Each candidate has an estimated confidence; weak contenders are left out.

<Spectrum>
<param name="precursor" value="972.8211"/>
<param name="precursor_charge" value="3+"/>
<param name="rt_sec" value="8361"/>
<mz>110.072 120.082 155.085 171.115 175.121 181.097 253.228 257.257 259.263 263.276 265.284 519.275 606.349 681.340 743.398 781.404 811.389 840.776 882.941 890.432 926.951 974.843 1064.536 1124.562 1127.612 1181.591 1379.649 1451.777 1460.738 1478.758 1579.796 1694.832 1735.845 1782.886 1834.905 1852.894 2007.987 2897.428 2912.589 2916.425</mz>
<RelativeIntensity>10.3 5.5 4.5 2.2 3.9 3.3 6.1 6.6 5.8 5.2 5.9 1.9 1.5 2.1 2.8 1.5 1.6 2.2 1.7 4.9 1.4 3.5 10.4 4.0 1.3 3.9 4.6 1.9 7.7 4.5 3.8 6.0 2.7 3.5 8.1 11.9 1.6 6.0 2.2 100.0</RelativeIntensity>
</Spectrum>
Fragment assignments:
- 175.12: y1 +R
- 811.39: y7
- 1064.54: y10 +PGV
- 1735.85: y17
- 606.35: b3 +(+304.21)-DVS
- 743.40: b4 +H
- 519.28: b6 2+ +FF
- 1124.56: b7 +S
- 1181.59: b8 +G
- 1478.76: b11 +PTV
- 1579.80: b12 +T
- 1694.83: b13 +D
- 1852.89: b15 +SA
- 926.95: b15 2+
- 681.34: b10-H2O 2+
- 1460.74: b11-H2O
- 781.40: b12-H2O 2+
- 1834.91: b15-H2O
- 2916.43: parent
- 110.07: H immonium
- 120.08: F immonium
Best match: (+304.21)-DVSHFFSGPTVTDSAPGVFDSISSR
Est. probability: 90%
Modified residues: a TMTpro tag on the N-terminus
Elemental formula: C123[13C]7H195N31[15N]2O43
Theoretical neutral mass: 2915.4262 Da
Precursor mass error: +5.2 ppm
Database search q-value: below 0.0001
Protein match: Oxysterol-binding protein (Osbpl3, A0A8C2MEM6)
Protein positions: 157-181
Precursor neutral mass: 2915.441 Da

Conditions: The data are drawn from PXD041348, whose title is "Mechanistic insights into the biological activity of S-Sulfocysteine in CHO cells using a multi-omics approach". Sample source (organism): Cricetulus griseus. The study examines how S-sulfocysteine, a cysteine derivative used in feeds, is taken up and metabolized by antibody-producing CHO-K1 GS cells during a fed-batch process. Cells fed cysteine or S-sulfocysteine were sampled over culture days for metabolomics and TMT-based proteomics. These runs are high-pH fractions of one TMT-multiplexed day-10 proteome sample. Recorded for this sample: run type: fraction series; strain: CHO-K1 GS; material: cells; extract: tryptic peptides, high pH reversed-phase fraction; fraction: fraction 3. Proteins were cut into peptides with trypsin. The instrument used was timsTOF Pro.